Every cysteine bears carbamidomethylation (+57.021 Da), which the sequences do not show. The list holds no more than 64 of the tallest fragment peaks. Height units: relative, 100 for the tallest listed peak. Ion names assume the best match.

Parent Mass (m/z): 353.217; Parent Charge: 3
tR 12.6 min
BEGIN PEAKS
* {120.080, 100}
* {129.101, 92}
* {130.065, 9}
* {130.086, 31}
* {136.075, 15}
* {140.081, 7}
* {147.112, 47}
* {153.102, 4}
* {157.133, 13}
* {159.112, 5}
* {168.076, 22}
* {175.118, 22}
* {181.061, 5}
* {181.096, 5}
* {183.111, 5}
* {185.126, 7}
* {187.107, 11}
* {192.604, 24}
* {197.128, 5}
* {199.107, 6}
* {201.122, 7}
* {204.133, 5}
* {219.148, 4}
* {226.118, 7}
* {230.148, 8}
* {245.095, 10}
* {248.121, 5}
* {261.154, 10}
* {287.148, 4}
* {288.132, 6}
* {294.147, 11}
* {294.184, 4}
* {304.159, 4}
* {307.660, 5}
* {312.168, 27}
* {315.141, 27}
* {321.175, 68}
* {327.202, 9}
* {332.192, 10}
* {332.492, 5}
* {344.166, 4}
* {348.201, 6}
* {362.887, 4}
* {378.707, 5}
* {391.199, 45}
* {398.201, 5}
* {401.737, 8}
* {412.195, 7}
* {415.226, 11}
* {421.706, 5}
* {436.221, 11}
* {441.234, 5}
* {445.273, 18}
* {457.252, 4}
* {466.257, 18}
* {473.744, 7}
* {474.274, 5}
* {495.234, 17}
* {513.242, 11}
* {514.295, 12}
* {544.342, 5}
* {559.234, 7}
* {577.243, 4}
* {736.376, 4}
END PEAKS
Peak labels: y1 +K 147.112; y2 +N 261.154; y3 +A 332.192; y4 +L 445.273; y5 +V 544.342; b4 415.226; b5 +V 514.295; y1-H2O 129.101; y1-NH3 130.086; b2-NH3 199.107; b4-NH3 398.201
Interpretation: KSAQVVLANK (99%)
Mods: none
Intensity explained: 27%
Order not shown by the fragments: K1-Q4

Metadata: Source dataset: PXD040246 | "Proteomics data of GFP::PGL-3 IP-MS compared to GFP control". Biological source: Caenorhabditis elegans. Conditions of this sample: material: embryos; treatment: heat stress (26 °C); extract: GFP-Trap immunoprecipitation. For digestion, trypsin was used. Fragmentation was carried out by HCD, with Orbitrap Exploris 480 as the instrument.